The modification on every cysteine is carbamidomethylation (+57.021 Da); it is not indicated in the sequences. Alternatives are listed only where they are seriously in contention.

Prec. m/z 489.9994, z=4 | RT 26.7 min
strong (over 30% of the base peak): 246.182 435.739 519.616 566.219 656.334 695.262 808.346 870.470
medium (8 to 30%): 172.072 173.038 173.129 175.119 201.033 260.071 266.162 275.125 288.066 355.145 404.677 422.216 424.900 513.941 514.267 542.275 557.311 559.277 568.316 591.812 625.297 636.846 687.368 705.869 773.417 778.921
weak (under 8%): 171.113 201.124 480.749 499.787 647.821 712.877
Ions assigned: none made
Putative IDs: none found

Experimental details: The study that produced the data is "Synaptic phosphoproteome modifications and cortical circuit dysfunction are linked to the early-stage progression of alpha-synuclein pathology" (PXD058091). This one is from Mus musculus. Sample details: strain: C57; material: sensorimotor cortex homogenate; treatment: monomeric alpha-synuclein (control); time: 3 months post-injection; extract: phosphopeptide enrichment (PolyMAC). Enzymatic digestion was performed using trypsin. Instrument: Orbitrap Fusion Lumos (fragmentation by HCD).